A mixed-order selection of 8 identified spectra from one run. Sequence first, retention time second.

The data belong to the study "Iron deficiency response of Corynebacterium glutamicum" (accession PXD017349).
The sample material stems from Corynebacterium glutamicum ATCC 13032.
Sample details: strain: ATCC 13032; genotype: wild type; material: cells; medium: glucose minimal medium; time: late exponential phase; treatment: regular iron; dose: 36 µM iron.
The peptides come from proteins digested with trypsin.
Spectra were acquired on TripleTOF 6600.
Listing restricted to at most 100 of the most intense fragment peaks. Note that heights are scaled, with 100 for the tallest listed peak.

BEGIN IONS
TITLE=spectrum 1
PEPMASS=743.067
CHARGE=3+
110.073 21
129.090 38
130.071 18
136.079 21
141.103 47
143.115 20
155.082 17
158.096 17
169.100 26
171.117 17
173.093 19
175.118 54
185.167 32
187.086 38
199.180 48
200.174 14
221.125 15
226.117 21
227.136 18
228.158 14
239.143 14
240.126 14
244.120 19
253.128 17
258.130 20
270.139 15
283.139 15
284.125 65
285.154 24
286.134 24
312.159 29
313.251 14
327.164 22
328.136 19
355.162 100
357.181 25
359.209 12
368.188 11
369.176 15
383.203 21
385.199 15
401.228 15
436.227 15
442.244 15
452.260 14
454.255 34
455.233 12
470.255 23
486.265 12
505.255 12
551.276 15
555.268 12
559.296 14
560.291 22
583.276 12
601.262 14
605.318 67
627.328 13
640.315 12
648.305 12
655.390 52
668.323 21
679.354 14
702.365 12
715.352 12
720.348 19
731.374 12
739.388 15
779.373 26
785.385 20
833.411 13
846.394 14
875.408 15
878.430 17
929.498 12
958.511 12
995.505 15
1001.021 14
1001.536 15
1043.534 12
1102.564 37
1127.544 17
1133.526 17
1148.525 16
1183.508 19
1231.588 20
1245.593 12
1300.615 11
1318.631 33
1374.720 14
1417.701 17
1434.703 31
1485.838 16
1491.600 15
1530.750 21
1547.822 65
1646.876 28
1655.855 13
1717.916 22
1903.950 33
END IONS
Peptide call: LIPADAVLVSESGVRDTETVR (high, 99%)
Ion assignments:
int(PADA)	355.162
y5	605.318
y14	1547.822
int(PAD)	284.125
y1	175.118
a2	199.180
y10-NH3	1102.564
y18	1903.950
y12-NH3	1318.631
y13	1434.703
y15	1646.876
y16	1717.916
y10++	560.291
y12++	668.323
y14-NH3	1530.750
y11-NH3	1231.588
y6	720.348
y13-NH3	1417.701
y10-H2O++	551.276
y19++	1001.021
y8-NH3	958.511
y4-H2O	486.265
RT (min): 68.2

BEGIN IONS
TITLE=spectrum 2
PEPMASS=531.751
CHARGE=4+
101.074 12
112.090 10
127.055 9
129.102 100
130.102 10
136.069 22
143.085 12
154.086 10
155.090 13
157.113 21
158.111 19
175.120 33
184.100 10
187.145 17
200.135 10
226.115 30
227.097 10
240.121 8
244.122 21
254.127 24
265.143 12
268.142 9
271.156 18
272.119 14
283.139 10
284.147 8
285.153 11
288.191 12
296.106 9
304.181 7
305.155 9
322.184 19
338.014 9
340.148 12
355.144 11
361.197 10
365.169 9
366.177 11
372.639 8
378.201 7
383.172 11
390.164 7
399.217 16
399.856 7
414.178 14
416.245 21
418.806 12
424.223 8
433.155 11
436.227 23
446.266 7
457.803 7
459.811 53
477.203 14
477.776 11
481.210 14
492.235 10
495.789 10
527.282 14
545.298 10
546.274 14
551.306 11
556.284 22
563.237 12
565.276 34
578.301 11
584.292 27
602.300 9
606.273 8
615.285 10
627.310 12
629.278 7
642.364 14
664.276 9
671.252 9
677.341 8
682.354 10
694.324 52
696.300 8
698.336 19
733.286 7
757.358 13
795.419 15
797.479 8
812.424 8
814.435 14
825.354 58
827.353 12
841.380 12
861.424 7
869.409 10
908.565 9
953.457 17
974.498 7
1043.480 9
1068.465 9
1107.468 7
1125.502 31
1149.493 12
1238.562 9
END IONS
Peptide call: NRQQGNSTIGDKMEENFR (high, 99%)
Ion assignments:
y6	825.354
y5	694.324
y4	565.276
y1	175.120
y9	1125.502
b5	584.292
b2-NH3	254.127
y3	436.227
y2	322.184
b6	698.336
b2	271.156
y7	953.457
b3	399.217
y4++	283.139
y10	1238.562
y2-NH3	305.155
y8	1068.465
y9-H2O	1107.468
RT (min): 31.7

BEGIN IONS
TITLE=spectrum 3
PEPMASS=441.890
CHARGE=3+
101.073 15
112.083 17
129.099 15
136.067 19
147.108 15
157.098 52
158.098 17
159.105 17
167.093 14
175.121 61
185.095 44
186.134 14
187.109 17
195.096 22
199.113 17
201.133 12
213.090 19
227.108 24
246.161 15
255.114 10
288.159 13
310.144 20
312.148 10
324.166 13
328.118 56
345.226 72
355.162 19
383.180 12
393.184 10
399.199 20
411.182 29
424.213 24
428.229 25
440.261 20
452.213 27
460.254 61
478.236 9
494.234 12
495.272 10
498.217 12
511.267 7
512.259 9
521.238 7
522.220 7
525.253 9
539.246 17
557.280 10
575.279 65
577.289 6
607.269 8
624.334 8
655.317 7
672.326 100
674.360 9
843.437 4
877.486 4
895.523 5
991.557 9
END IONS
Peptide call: SPPEQLPDDVAR (high, 99%)
Ion assignments:
y6	672.326
y3	345.226
y5	575.279
y1	175.121
y4	460.254
int(PDD)	328.118
a2	157.098
b2	185.095
b4	411.182
int(PPEQ)	452.213
int(PEQ)	355.162
b5	539.246
imm Q	101.073
b4-H2O	393.184
b5-H2O	521.238
b5-NH3	522.220
y6-NH3	655.317
RT (min): 35.1

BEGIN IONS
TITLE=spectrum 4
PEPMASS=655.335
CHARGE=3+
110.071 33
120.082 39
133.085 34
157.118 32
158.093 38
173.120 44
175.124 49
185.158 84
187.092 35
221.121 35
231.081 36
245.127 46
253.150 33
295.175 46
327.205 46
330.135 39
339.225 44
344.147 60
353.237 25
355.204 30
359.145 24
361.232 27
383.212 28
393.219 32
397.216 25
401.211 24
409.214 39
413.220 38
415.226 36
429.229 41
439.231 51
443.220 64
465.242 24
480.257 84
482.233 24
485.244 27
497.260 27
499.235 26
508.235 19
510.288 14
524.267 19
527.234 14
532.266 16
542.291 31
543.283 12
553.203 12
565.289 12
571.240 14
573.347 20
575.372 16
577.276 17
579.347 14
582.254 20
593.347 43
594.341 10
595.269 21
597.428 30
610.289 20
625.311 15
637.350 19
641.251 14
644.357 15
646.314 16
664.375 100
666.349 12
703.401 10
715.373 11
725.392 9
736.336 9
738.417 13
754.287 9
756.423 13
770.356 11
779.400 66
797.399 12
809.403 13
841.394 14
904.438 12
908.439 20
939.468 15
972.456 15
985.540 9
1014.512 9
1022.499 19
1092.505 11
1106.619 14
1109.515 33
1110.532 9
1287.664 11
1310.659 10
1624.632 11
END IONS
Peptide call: VLDDVLTVSNEDAIAFSR (high, 99%)
Ion assignments:
y6	664.375
y4	480.257
y7	779.400
b4	443.220
int(LDD)	344.147
y2-NH3	245.127
y5	593.347
y3	409.214
imm F	120.082
y1-NH3	158.093
y10	1109.515
b5	542.291
y8	908.439
b5-H2O	524.267
b6-H2O	637.350
y9	1022.499
y12-H2O++	646.314
b7-H2O	738.417
b7	756.423
y10-NH3	1092.505
RT (min): 107.5

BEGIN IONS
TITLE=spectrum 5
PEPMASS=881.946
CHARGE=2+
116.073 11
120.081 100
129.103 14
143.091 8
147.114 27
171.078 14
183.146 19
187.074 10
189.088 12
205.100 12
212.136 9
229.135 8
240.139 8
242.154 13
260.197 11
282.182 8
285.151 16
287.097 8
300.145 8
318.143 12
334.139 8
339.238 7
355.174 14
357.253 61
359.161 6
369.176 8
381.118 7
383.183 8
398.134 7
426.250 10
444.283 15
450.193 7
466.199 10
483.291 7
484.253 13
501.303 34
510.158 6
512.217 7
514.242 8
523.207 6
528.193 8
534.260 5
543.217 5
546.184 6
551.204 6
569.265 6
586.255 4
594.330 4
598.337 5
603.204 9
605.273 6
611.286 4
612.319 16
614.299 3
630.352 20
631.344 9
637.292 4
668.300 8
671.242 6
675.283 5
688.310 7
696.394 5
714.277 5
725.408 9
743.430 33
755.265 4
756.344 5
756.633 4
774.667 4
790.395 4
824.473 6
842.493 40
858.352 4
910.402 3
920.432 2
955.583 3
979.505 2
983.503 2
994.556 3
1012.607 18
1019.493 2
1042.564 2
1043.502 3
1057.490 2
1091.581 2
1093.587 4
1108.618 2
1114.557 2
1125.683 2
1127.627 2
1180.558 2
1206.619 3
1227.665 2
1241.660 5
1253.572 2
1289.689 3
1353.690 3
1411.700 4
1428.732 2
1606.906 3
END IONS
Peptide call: STFGEDNGIVLEGSPLK (high, 99%)
Ion assignments:
imm F	120.081
y3	357.253
y8	842.493
y5	501.303
y7	743.430
y1	147.114
y6	630.352
y10	1012.607
y4	444.283
b2-H2O	171.078
y1-H2O	129.103
b2	189.088
int(FG)	205.100
b3-H2O	318.143
y2	260.197
int(DNG)	287.097
int(FGE)	334.139
y5-H2O	483.291
y3-H2O	339.238
y12	1241.660
y13-NH3	1353.690
y9	955.583
RT (min): 68.0

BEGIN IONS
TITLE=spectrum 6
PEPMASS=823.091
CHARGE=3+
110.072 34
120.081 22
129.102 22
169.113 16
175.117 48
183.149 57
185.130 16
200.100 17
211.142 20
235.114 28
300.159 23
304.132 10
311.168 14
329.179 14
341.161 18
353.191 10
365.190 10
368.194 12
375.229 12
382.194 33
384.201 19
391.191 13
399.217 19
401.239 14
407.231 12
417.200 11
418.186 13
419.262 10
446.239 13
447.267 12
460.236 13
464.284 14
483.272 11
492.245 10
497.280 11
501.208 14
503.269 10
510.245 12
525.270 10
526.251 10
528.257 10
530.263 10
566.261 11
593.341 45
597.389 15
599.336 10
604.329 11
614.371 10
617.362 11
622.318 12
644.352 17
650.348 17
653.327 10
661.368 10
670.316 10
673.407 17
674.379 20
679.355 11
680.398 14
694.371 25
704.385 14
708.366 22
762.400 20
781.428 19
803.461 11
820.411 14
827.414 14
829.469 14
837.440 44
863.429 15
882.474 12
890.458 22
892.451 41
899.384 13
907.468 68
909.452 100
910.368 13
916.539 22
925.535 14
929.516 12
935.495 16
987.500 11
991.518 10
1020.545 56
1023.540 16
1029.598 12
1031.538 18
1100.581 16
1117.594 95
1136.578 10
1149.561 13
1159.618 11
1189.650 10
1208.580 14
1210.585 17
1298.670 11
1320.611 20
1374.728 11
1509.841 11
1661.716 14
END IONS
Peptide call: MLHPSLTELADAAPLAQDFATVR (high, 99%)
Ion assignments:
b8	909.452
y10	1117.594
y8	907.468
y9	1020.545
y1	175.117
y5	593.341
imm H	110.072
b3	382.194
imm F	120.081
y6	708.366
b7-H2O	762.400
y10-NH3	1100.581
b11	1208.580
y3	375.229
b6	679.355
y13	1374.728
y22-H2O++	1159.618
RT (min): 82.8

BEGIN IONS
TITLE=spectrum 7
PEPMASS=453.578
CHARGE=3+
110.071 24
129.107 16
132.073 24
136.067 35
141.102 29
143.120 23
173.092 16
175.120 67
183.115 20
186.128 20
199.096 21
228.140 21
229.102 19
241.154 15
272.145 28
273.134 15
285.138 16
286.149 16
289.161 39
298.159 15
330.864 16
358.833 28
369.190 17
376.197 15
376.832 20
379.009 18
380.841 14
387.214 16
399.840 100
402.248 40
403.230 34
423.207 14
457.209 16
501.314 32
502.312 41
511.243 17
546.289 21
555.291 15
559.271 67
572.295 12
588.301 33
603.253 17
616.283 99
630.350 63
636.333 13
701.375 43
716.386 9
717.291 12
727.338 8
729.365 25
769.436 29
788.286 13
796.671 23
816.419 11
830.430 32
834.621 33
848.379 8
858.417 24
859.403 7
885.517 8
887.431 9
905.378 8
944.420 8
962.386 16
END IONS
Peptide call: MVRGDGIEVLNR (high, 99%)
Ion assignments:
b6	616.283
b5	559.271
y1	175.120
y5	630.350
a7	701.375
y3	402.248
y2	289.161
y4	501.314
b7	729.365
b8	858.417
b3	387.214
RT (min): 37.9

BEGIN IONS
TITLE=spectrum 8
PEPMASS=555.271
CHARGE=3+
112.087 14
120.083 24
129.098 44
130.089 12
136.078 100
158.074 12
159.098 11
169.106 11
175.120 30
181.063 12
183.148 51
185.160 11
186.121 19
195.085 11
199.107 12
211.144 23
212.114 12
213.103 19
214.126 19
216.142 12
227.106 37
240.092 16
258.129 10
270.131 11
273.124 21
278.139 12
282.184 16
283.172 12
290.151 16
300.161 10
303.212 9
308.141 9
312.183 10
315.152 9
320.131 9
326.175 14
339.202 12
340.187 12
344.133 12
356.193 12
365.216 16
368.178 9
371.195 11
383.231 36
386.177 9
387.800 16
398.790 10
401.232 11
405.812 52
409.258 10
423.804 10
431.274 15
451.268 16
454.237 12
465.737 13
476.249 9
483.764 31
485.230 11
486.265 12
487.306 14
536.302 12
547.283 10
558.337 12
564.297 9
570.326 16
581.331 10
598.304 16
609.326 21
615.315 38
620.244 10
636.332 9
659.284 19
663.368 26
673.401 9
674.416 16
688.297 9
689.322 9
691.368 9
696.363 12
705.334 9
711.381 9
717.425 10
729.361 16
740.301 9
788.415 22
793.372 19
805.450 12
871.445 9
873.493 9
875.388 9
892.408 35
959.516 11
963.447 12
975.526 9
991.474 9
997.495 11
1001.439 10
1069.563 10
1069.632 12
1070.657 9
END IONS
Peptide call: PIATPEVYNEM[Oxidation]LDR (high, 99%)
Ion assignments:
imm Y	136.078
a2	183.148
y5-CH4SO	615.315
b4	383.231
y1	175.120
b2	211.144
y2-NH3	273.124
b6	609.326
b3	282.184
y2	290.151
b4-H2O	365.216
imm R-NH3	112.087
int(PEV)	326.175
y4-CH4SO	486.265
y12+++	485.230
a6	581.331
b8	871.445
RT (min): 51.1